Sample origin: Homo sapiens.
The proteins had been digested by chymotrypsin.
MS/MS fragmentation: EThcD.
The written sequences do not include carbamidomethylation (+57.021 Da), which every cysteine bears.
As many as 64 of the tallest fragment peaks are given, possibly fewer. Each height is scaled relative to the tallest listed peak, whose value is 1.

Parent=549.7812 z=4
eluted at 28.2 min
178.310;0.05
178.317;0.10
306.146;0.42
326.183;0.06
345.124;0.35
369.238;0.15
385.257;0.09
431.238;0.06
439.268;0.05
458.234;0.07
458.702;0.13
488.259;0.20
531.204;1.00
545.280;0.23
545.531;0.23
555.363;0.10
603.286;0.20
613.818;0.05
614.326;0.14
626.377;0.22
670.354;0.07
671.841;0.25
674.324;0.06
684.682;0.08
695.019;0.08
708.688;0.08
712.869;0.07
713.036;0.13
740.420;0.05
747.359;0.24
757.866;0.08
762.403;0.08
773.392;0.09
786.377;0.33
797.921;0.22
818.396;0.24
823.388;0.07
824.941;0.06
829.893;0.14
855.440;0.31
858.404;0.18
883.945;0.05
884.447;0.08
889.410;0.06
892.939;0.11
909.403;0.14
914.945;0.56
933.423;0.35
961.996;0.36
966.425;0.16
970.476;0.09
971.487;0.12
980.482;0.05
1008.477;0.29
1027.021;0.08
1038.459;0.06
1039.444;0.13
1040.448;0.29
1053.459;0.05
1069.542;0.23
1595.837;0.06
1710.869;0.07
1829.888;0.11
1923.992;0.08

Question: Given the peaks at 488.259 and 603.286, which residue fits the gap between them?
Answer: Spacing 115.027 -> aspartate (D), residue mass 115.027.

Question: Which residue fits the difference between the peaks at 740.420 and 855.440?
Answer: Difference 115.020, in line with aspartate (D) (residue mass 115.027).

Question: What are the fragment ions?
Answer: 385.257 = y3 +RPL, 555.363 = y5 +GL, 670.354 = y13^2+, 369.238 = z3 +RPL, 626.377 = z6 +SGL, 740.420 = z8 +GG, 855.440 = z9 +D, 970.476 = z10 +D, 613.818 = z12^2+ +KQ, 712.869 = z14^2+ +TP, 762.403 = z15^2+ +V, 797.921 = z16^2+ +A, 883.945 = z18^2+ +GD, 961.996 = z19^2+ +R, 684.682 = z20^3+ +E, 431.238 = c4, 488.259 = c5 +G, 603.286 = c6 +D, 674.324 = c7 +A, 773.392 = c8 +V, 971.487 = c10 +TP, 614.326 = c12^2+ +KQ, 671.841 = c13^2+ +D, 757.866 = c15^2+ +DG, 786.377 = c16^2+ +G, 829.893 = c17^2+ +S, 858.404 = c18^2+ +G, 914.945 = c19^2+ +L, 1595.837 = z16+1, 1710.869 = z17+1, 1923.992 = z19+1, 545.280 = p-18^4+, 545.531 = p-17^4+, 884.447 = z18^2+ isotope

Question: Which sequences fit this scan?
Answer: GAERGDAVTPKQDDGGSGLRPL
Est. probability: 0.99
Alternatives: none

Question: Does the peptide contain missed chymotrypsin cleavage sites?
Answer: n = 1; after L19.